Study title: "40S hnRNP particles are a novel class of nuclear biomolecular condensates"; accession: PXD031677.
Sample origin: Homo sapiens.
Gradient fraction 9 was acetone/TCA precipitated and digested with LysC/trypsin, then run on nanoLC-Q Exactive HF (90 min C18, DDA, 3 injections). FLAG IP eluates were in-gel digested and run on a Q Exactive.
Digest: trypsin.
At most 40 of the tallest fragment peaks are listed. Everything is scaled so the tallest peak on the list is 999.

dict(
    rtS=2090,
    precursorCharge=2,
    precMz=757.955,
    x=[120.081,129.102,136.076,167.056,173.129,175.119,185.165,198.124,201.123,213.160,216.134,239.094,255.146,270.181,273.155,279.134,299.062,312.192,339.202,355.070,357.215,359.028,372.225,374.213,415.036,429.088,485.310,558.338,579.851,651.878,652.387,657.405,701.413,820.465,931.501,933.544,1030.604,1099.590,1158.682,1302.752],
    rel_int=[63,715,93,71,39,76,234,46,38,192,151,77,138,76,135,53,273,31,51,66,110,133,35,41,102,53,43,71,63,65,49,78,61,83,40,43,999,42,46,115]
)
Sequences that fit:
- IVGSKPLYVALAQR, 99%
Mods: none
Molecular formula: C70H119N19O18
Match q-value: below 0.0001
Protein: Polyadenylate-binding protein 4 (PABPC4, Q13310)
Labelled peaks:
* 1030.604 = y9
* 185.165 = a2
* 213.160 = b2
* 216.134 = int(SK)
* 255.146 = int(GSK-H2O)
* 273.155 = int(GSK)
* 1302.752 = y12
* 357.215 = b4
* 136.076 = imm Y
* 820.465 = y7
* 657.405 = y6
* 270.181 = b3
* 175.119 = y1
* 558.338 = y5
* 651.878 = y12++
* 579.851 = y10++
* 701.413 = y13++
* 339.202 = b4-H2O
* 198.124 = int(SK-H2O)
* 1158.682 = y10
* 485.310 = b5
* 933.544 = y8
* 374.213 = y3
* 372.225 = int(VGSK)